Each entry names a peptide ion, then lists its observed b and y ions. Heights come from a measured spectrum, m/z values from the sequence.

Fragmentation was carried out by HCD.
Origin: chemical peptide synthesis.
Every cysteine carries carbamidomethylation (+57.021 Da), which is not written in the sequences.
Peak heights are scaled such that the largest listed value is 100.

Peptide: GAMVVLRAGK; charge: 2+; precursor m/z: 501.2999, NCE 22
129.07 4 b(2)
147.11 6 y(1)
204.13 5 y(2)
260.11 45 b(3)
275.17 8 y(3)
322.22 2 y(6)^2
359.17 36 b(4)
371.75 27 y(7)^2
428.25 1 b(9)^2
431.27 15 y(4)
437.27 79 y(8)^2
458.24 15 b(5)
472.79 9 y(9)^2
544.36 48 y(5)
571.33 4 b(6)
643.42 100 y(6)
727.43 8 b(7)
742.49 43 y(7)
798.47 4 b(8)
855.49 8 b(9)
873.53 14 y(8)

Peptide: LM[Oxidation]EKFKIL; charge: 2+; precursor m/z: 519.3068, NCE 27
132.10 9 y(1)
245.19 20 y(2)
261.13 14 b(2)
373.28 3 y(3)
390.17 5 b(3)
397.22 19 b(6)^2
453.76 100 b(7)^2
462.76 39 y(7)^2
518.26 4 b(4)
520.35 4 y(4)
648.44 5 y(5)
665.33 8 b(5)
777.49 20 y(6)
793.43 25 b(6)
906.51 9 b(7)
924.52 6 y(7)

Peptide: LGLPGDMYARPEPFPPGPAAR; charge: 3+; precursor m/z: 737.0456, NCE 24
171.11 5 b(2)
175.12 1 y(1)
284.20 11 b(3)
284.66 1 y(6)^2
333.19 25 y(7)^2
381.25 1 b(4)
438.27 1 b(5)
455.25 2 y(9)^2
471.27 1 y(5)
537.77 1 b(10)^2
553.30 1 b(6)
568.32 7 y(6)
646.35 2 y(12)^2
650.82 1 b(12)^2
665.37 10 y(7)
681.87 4 y(13)^2
684.34 1 b(7)
699.35 1 b(13)^2
763.40 7 y(14)^2
772.88 2 b(14)^2
812.44 1 y(8)
821.41 1 b(15)^2
828.92 10 y(15)^2
847.40 1 b(8)
886.43 6 y(16)^2
909.49 2 y(9)
914.94 15 y(17)^2
963.47 100 y(18)^2
1020.01 2 y(19)^2
1048.52 5 y(20)^2
1074.54 1 b(10)
1135.59 1 y(11)
1300.64 1 b(12)
1544.76 2 b(14)

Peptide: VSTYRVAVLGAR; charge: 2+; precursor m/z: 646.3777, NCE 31
175.12 100 y(1)
187.11 15 b(2)
246.16 4 y(2)
303.18 15 y(3)
416.26 21 y(4)
502.80 13 y(9)^2
515.33 19 y(5)
553.33 9 y(10)^2
586.37 54 y(6)
596.84 6 y(11)^2
607.32 20 b(5)
685.44 63 y(7)
706.39 5 b(6)
777.43 15 b(7)
876.49 32 b(8)
989.58 29 b(9)
1046.60 20 b(10)
1117.64 43 b(11)

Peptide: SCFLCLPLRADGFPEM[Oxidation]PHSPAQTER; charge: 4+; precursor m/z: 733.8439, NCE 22
175.12 2 y(1)
248.07 74 b(2)
304.16 1 y(2)
395.14 31 b(3)
465.88 1 y(12)^3
508.22 12 b(4)
511.75 3 y(9)^2
574.29 2 b(9)^2
585.27 2 y(10)^2
609.81 1 b(10)^2
647.97 4 y(17)^3
667.32 4 b(11)^2
668.25 4 b(5)
698.32 9 y(12)^2
701.36 3 y(6)
718.01 44 y(19)^3
755.71 22 y(20)^3
769.37 2 b(13)^2
781.34 5 b(6)
788.39 4 y(7)
800.36 8 y(14)^2
809.05 56 y(21)^3
846.75 43 y(22)^3
895.77 100 y(23)^3
925.45 2 y(8)
1022.50 1 y(9)

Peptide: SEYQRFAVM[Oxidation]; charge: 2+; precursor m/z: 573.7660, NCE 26
166.05 100 y(1)
217.08 40 b(2)
265.12 41 y(2)
332.66 1 b(5)^2
336.16 6 y(3)
380.15 6 b(3)
384.20 1 y(6)^2
406.19 1 b(6)^2
441.71 7 b(7)^2
465.73 31 y(7)^2
483.23 5 y(4)
491.24 4 b(8)^2
508.20 2 b(4)
530.25 1 y(8)^2
639.33 18 y(5)
664.30 9 b(5)
767.39 21 y(6)
811.37 8 b(6)
882.41 34 b(7)
930.45 42 y(7)
981.48 60 b(8)
1059.49 1 y(8)

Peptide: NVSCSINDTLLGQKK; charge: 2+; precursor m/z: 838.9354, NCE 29
147.11 54 y(1)
214.12 59 b(2)
460.29 62 y(4)
573.37 26 y(5)
688.86 36 y(12)^2
732.38 100 y(13)^2
991.41 22 b(9)
1016.57 74 y(9)
1216.69 75 y(11)
1376.72 37 y(12)
1463.75 70 y(13)

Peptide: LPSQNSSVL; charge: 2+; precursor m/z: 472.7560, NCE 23
132.10 100 y(1)
231.17 14 y(2)
426.23 3 b(4)
540.28 5 b(5)
627.31 7 b(6)
714.34 36 b(7)
813.41 86 b(8)

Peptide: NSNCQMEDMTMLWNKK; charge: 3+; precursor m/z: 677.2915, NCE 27
147.11 14 y(1)
202.08 40 b(2)
275.21 3 y(2)
316.13 7 b(3)
389.25 13 y(3)
410.23 6 y(6)^2
460.75 5 y(7)^2
476.16 5 b(4)
526.28 4 y(8)^2
575.33 30 y(4)
583.79 14 y(9)^2
648.31 23 y(10)^2
688.41 16 y(5)
713.83 83 y(11)^2
777.86 32 y(12)^2
819.45 19 y(6)
857.87 100 y(13)^2
914.90 91 y(14)^2
920.50 20 y(7)
958.41 33 y(15)^2
1051.54 6 y(8)
1166.57 13 y(9)
1295.61 6 y(10)
1426.65 4 y(11)